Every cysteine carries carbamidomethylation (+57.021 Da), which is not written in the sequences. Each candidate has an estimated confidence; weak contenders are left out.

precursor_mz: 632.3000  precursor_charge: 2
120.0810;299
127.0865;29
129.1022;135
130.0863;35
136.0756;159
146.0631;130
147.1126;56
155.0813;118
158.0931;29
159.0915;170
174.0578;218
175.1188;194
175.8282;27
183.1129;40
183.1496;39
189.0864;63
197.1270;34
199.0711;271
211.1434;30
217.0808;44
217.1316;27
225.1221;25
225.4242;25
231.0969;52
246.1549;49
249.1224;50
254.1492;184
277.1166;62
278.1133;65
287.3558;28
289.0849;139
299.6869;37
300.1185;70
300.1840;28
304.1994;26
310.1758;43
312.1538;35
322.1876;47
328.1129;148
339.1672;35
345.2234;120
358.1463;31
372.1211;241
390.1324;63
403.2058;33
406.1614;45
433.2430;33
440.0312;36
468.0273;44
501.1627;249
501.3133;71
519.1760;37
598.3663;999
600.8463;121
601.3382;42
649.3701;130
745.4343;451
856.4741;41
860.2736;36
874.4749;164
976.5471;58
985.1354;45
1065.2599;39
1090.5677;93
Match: [+42.0106]-MDTEFPGVVAR
Probability correct: 0.90
Elemental formula: C55H86N14O18S | Monoisotopic mass: 1262.5965 Da | Error: -8.8 ppm | Explained intensity: 68% | From protein: CCR4-NOT transcription complex subunit 7 (CNOT7, Q9UIV1) | Protein positions: 39-49 | Species: Homo sapiens | Measured neutral mass: 1262.585 Da | Stretches of unproven order: G7-V8
Marked peaks:
120.0810;299 "immonium F"
127.0865;29 "int. PG-CO"
129.1022;135 "n/a"
130.0863;35 "n/a"
136.0756;159 "n/a"
146.0631;130 "a1"
147.1126;56 "n/a"
155.0813;118 "int. PG"
158.0931;29 "y1-NH3"
159.0915;170 "n/a"
174.0578;218 "b1"
175.1188;194 "y1"
175.8282;27 "n/a"
183.1129;40 "n/a"
183.1496;39 "n/a"
189.0864;63 "int. DT-CO"
197.1270;34 "n/a"
199.0711;271 "int. DT-H2O"
211.1434;30 "n/a"
217.0808;44 "int. DT"
217.1316;27 "n/a"
225.1221;25 "n/a"
225.4242;25 "n/a"
231.0969;52 "int. TE"
246.1549;49 "y2"
249.1224;50 "int. EF-CO"
254.1492;184 "int. PGV"
277.1166;62 "int. EF"
278.1133;65 "n/a"
287.3558;28 "n/a"
289.0849;139 "b2"
299.6869;37 "y6 2+"
300.1185;70 "n/a"
300.1840;28 "n/a"
304.1994;26 "n/a"
310.1758;43 "n/a"
312.1538;35 "n/a"
322.1876;47 "n/a"
328.1129;148 "n/a"
339.1672;35 "n/a"
345.2234;120 "y3"
358.1463;31 "n/a"
372.1211;241 "b3-H2O"
390.1324;63 "b3"
403.2058;33 "n/a"
406.1614;45 "n/a"
433.2430;33 "n/a"
440.0312;36 "n/a"
468.0273;44 "n/a"
501.1627;249 "b4-H2O"
501.3133;71 "y5"
519.1760;37 "b4"
598.3663;999 "y6"
600.8463;121 "n/a"
601.3382;42 "n/a"
649.3701;130 "n/a"
745.4343;451 "y7"
856.4741;41 "y8-H2O"
860.2736;36 "n/a"
874.4749;164 "y8"
976.5471;58 "n/a"
985.1354;45 "n/a"
1065.2599;39 "n/a"
1090.5677;93 "n/a"

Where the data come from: Material from Homo sapiens was analysed. These are HCD spectra.